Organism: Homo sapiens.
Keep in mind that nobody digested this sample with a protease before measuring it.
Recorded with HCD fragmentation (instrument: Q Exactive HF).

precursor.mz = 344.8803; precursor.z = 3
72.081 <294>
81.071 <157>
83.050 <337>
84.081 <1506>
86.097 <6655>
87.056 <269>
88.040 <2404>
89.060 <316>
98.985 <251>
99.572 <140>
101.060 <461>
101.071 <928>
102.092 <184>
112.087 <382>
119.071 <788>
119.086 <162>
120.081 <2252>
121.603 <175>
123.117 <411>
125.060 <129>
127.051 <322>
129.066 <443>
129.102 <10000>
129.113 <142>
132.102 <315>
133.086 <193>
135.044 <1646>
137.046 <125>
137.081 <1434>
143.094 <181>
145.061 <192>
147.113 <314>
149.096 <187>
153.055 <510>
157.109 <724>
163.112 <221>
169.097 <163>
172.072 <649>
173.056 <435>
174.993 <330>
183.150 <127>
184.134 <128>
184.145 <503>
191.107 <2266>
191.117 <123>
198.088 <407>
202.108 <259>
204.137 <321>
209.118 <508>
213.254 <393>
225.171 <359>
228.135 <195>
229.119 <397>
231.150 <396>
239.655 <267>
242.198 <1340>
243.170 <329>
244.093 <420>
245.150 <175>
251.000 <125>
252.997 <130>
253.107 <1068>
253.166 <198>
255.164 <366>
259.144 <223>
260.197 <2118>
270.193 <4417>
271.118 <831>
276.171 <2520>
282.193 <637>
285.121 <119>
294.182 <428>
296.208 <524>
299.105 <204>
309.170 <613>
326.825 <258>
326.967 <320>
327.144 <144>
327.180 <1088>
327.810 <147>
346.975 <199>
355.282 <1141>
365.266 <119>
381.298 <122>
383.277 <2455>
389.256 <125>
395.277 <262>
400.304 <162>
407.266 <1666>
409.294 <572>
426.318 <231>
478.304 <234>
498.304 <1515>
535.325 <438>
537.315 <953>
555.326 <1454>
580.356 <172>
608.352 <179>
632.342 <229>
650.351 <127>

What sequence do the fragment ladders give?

The neutral mass of the precursor (m/z 344.8803, 3+) is 1031.619 Da.

Take water plus a proton (19.018) as the start and read the y series from the C-terminus:
y1 132.102: +113.084 = L/I
y2 260.197: +128.095 = K
y3 407.266: +147.069 = F
y4 478.304: +71.038 = A
y5 535.325: +57.021 = G
y6 650.351: +115.026 = D
MH+ minus the last y ion: 382.28 = residues not identified by this step

The b-ion series, read from the N-terminus, with a start of 1.007 (one proton):
b2 270.193: +269.186 = tentatively L/I + R, order unknown
b3 383.277: +113.084 = L/I
b4 498.304: +115.027 = D
b5 555.326: +57.022 = G

Result: [gap 269.186]LDGAFKL, incomplete where a mass is shown. Read L as L or I.

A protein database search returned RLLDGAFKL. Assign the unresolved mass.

269.186 Da is RL, whose residues add up to 269.185.
The peptide's calculated mass is 1031.613 Da.

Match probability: 99%
Peak labels:
- immonium L/I, 86.097
- b2, 270.193
- b3, 383.277
- immonium D, 88.040
- immonium F, 120.081
- y2, 260.197
- y3, 407.266
- b4, 498.304
- immonium K-NH3, 84.081
- b5, 555.326
- a2, 242.198
- a3, 355.282
- b5-H2O, 537.315
- y5, 535.325
- DGA internal, 244.093
- immonium R-NH3, 112.087
- y2-NH3, 243.170
- y3++, 204.137
- y1, 132.102
- y4++, 239.655
- y4, 478.304
- y6-H2O, 632.342
- b2-NH3, 253.166
- b6-H2O, 608.352
- a1, 129.113
- y6, 650.351
- y3-H2O, 389.256
- b3-H2O, 365.266